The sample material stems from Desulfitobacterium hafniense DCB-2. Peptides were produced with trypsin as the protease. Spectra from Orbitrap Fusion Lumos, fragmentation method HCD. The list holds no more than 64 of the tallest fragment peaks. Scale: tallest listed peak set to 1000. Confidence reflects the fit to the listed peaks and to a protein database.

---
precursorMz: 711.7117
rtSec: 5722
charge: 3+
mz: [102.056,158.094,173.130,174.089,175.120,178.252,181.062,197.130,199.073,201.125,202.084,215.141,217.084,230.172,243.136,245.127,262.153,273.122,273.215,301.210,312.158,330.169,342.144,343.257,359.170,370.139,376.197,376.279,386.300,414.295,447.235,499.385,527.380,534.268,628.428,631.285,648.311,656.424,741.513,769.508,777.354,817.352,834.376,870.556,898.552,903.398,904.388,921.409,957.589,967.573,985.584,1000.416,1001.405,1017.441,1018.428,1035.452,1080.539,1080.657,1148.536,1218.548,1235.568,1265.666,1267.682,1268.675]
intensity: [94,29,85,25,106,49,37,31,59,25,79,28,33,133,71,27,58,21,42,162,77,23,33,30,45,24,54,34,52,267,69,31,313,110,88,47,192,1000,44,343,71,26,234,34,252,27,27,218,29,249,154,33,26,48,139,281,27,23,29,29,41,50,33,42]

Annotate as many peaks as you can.
* 656.42 = b4
* 769.51 = b5
* 527.38 = b3
* 1035.45 = y10
* 414.30 = b2
* 898.55 = b6
* 967.57 = b7-H2O
* 834.38 = y8
* 921.41 = y9
* 648.31 = y6
* 301.21 = b1
* 985.58 = b7
* 1018.43 = y10-NH3
* 230.17 = cleaved tag
* 534.27 = y5
* 175.12 = y1
* 102.06 = immonium E
* 628.43 = a4
* 173.13 = int. SL-CO
* 202.08 = int. NS
* 312.16 = int. LES-H2O
* 777.35 = y7
* 243.14 = int. LE
* 447.24 = y4
* 199.07 = int. ES-H2O
* 262.15 = y2
* 376.20 = y3
* 386.30 = a2
* 1017.44 = y10-H2O
* 631.29 = y6-NH3
* 359.17 = y3-NH3
* 741.51 = a5
* 273.22 = a1
* 1235.57 = y12
* 870.56 = a6
* 217.08 = int. ES
* 499.39 = a3
* 957.59 = a7
* 1148.54 = y11
* 158.09 = y1-NH3
* 1218.55 = y12-NH3
* 215.14 = int. LE-CO
* 903.40 = y9-H2O
* 904.39 = y9-NH3
* 245.13 = y2-NH3
* 817.35 = y8-NH3
* 174.09 = int. NS-CO
* 201.13 = int. SL
* 330.17 = int. LES
* 1080.66 = b8-H2O
* 273.12 = int. NSA

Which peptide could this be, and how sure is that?
[TMT6plex]-AILELESLNSGENSANSR, probability 99%